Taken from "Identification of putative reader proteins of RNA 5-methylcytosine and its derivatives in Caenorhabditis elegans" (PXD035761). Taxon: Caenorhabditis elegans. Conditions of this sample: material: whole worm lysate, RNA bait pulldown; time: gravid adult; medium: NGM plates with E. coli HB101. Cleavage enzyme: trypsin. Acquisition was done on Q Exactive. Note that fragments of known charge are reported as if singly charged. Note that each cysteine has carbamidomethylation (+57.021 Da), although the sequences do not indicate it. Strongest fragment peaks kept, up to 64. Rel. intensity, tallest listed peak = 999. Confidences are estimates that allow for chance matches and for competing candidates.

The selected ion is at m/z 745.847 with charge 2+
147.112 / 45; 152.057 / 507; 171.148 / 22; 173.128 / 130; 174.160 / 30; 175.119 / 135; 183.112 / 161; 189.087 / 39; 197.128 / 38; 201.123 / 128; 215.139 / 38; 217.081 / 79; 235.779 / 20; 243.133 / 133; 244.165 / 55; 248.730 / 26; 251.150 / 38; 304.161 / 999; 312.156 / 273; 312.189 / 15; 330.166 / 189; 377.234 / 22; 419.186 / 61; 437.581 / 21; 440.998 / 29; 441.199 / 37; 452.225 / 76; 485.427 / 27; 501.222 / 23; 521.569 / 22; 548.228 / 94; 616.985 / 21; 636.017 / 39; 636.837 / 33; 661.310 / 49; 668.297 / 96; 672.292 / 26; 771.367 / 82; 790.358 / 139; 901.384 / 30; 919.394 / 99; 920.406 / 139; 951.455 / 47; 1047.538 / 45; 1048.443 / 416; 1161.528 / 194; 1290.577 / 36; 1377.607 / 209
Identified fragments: y(1) +R 175.119; y(2) +E 304.161; y(3) +N[Deamidated] 419.186; y(4) +E 548.228; y(5) +L 661.310; y(6) +E 790.358; y(7) +E 919.394; y(8) +E 1048.443; y(9) +L 1161.528; y(10) +E 1290.577; y(11) +S 1377.607; b(2) +IS 201.123; b(3) +E 330.166; y(7)-18 901.384; b(2)-18 183.112; b(3)-18 312.156; a(2) 173.128; int SE-28 189.087; int EL-28 215.139; int SE 217.081; int EL 243.133; int ELEE 501.222
Shortlist:
#1 ISELEEELEN[Deamidated]ER, 0.99
Modifications: deamidation on N10
Chemical formula: C61H99N15O28
Calculated mass: 1489.6784 Da
Matched intensity: 70%
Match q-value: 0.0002
Source protein: Myosin-4 (unc-54, P02566)
Protein positions: 1124-1135
Species: Caenorhabditis elegans
Residues whose order the peaks leave open: none